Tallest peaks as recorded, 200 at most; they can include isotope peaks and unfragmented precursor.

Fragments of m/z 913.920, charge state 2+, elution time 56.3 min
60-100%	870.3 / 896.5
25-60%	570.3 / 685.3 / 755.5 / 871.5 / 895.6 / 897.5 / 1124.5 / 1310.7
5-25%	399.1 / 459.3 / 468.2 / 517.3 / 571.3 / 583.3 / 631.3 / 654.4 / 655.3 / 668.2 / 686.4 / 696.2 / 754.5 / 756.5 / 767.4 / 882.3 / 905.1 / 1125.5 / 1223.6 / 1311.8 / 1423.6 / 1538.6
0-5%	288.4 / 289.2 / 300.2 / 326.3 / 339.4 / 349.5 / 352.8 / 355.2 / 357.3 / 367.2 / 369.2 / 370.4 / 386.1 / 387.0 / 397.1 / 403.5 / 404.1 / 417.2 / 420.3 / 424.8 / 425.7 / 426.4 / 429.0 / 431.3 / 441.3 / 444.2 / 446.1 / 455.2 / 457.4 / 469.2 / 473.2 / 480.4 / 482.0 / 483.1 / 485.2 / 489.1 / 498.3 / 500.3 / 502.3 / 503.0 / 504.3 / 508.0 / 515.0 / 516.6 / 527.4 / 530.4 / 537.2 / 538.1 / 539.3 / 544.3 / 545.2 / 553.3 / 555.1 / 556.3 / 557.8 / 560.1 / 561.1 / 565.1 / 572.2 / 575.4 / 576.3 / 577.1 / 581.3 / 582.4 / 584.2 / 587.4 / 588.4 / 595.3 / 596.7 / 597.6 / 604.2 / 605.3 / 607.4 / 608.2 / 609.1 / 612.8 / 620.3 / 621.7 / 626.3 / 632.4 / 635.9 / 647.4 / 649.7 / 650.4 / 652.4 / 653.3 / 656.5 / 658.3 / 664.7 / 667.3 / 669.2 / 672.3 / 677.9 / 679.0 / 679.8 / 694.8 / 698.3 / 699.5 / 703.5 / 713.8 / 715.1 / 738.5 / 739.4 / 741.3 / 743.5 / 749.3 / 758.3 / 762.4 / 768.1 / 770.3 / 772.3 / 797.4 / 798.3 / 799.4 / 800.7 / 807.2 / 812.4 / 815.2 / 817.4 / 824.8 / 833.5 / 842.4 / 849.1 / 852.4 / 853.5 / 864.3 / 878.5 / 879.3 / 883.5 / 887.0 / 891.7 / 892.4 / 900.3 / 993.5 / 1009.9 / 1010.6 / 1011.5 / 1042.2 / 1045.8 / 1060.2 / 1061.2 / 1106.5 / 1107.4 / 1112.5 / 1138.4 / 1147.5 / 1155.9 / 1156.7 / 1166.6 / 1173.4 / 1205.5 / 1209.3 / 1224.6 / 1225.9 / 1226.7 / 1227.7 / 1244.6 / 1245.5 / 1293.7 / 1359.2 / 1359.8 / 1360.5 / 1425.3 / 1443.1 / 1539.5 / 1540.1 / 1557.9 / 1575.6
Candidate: C[Carbamidomethyl]QDLSVNQDLADTDAR[Label:13C(6)] (confidence 0.99)
Modified residues: carbamidomethylation on C1 and a heavy SILAC label on R16
Calculated monoisotopic mass: 1825.8208 Da
Order not shown by the fragments: C1-Q2, A15-R16
Peak assignments: 367.2 -> y3+, 386.1 -> b3-H2O+, 404.1 -> b3+, 468.2 -> y4+, 469.2 -> y4+ isotope, 500.3 -> b4-NH3+, 517.3 -> b4+, 583.3 -> y5+, 584.2 -> y5+ isotope, 604.2 -> b5+, 654.4 -> y6+, 655.3 -> y6+ isotope, 685.3 -> b6-H2O+, 749.3 -> y7-H2O+, 767.4 -> y7+, 799.4 -> b7-H2O+, 817.4 -> b7+, 882.3 -> y8+, 905.1 -> prec-H2O++, 993.5 -> y9-NH3+, 1010.6 -> y9+, 1011.5 -> y9+ isotope, 1124.5 -> y10+, 1125.5 -> y10+ isotope, 1173.4 -> b10+, 1223.6 -> y11+, 1224.6 -> y11+ isotope, 1244.6 -> b11+, 1245.5 -> b11+ isotope, 1310.7 -> y12+, 1311.8 -> y12+ isotope, 1423.6 -> y13+, 1538.6 -> y14+, 1539.5 -> y14+ isotope, 1575.6 -> b14+

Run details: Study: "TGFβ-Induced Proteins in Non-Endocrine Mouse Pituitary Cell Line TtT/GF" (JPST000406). Species sampled: Mus musculus. The study asks which proteins are induced by TGFβ in the mouse pituitary cell line TtT/GF, which has folliculostellate and pericyte-like properties. SILAC was used: vehicle-treated cells in light medium were mixed with heavy-labelled cells treated with TGFβ or with the TGFβ receptor I inhibitor SB431542, in three experiments, with fractionated samples measured twice. Experimental condition: strain: TtT/GF; material: cultured cells; silac mix: vehicle (light) and SB431542 TGFβ receptor I inhibitor (heavy); fraction: fraction 1. The peptides come from proteins digested with trypsin. Analysis was carried out on LTQ Orbitrap. Fragment tolerance: 0.5 m/z.